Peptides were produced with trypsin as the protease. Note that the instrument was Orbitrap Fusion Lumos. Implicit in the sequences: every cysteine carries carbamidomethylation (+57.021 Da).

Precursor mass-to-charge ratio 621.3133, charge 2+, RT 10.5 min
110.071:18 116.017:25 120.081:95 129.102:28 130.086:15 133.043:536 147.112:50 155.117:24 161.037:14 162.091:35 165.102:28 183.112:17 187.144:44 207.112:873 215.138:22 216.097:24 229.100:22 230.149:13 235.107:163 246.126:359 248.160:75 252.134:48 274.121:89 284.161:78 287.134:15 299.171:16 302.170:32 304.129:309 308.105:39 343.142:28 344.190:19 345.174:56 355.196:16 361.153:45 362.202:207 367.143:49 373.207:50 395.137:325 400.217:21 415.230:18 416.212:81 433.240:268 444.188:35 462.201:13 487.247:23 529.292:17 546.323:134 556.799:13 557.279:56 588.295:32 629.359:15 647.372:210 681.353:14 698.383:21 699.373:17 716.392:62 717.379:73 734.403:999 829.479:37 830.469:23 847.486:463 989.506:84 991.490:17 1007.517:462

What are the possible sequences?
SFCISTLANTK (0.99)

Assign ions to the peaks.
120.08 = imm. F, 129.10 = y1-18, 130.09 = y1-17, 133.04 = imm. C(cam), 147.11 = y1, 187.14 = internal TL-28, 207.11 = a2, 215.14 = internal TL, 216.10 = internal NT, 230.15 = y2-18, 235.11 = b2, 246.13 = internal CI-28, 248.16 = y2, 274.12 = internal CI, 284.16 = internal IST-18, 287.13 = internal ANT, 299.17 = internal LAN, 302.17 = internal IST, 308.11 = internal FC, 343.14 = internal CIS-18, 344.19 = y3-18, 345.17 = y3-17, 361.15 = internal CIS, 362.20 = y3, 367.14 = a3, 373.21 = internal STLA, 395.14 = b3, 400.22 = internal TLAN, 415.23 = y4-18, 416.21 = y4-17, 433.24 = y4, 462.20 = internal CIST, 529.29 = y5-17, 546.32 = y5, 629.36 = y6-18, 647.37 = y6, 716.39 = y7-18, 717.38 = y7-17, 734.40 = y7, 829.48 = y8-18, 847.49 = y8, 989.51 = y9-18, 1007.52 = y9

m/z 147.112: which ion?
m/z 147.112, ion y1, the last residue (K), charge 1+.

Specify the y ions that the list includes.
y1, y2, y3, y4, y5, y6, y7, y8 and y9.

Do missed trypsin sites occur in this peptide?
None were missed.